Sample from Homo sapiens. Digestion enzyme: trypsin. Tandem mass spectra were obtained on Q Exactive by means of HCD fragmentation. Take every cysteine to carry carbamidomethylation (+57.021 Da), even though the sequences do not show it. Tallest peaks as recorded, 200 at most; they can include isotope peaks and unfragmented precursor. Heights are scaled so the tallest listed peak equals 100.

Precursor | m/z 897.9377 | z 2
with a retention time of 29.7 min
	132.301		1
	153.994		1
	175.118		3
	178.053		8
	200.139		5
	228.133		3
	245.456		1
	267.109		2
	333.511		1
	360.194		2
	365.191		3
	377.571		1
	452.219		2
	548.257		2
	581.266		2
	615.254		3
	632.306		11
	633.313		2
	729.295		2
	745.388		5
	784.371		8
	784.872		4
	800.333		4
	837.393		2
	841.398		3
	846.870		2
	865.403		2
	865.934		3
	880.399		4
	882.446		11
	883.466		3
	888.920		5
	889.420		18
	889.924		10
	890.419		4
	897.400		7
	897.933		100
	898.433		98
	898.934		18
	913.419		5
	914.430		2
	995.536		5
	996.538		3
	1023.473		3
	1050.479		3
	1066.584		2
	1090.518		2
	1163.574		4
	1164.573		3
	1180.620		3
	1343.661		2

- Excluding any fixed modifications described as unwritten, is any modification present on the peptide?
  Yes, dioxidation on M5.

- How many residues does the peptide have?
  A total of 16 residues.

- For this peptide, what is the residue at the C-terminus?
  Arginine (R)

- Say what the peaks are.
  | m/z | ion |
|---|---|
| 175.12 | y1 |
| 360.19 | y3 |
| 632.31 | y6 |
| 745.39 | y7 |
| 882.45 | y8 |
| 995.54 | y9 |
| 1066.58 | y10 |
| 1180.62 | y11 |
| 1343.66 | y12 |
| 784.37 | y14²⁺ |
| 841.40 | y15²⁺ |
| 228.13 | b2 |
| 452.22 | b4 |
| 615.25 | b5 |
| 729.30 | b6 |
| 800.33 | b7 |
| 913.42 | b8 |
| 1050.48 | b9 |
| 1163.57 | b10 |
| 200.14 | a2 |
| 888.92 | precursor-H2O²⁺ |
| 889.42 | precursor-NH3²⁺ |
| 897.93 | precursor²⁺ |
| 633.31 | y6 iso1 |
| 784.87 | y14²⁺ iso1 |
| 889.92 | precursor-NH3²⁺ iso1 |
| 890.42 | precursor-NH3²⁺ iso2 |
| 898.43 | precursor²⁺ iso1 |
| 898.93 | precursor²⁺ iso2 |
| 914.43 | b8 iso1 |
| 996.54 | y9 iso1 |
| 1164.57 | b10 iso1 |

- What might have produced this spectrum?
  LNSHM[+31.9898]NALHLGSQANR
Chance of being right: 0.90

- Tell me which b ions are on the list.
  b2, b4, b5, b6, b7, b8, b9 and b10.

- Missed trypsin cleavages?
  None.

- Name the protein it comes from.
  Glucose-6-phosphate 1-dehydrogenase (G6PD, P11413), residues 121 to 136.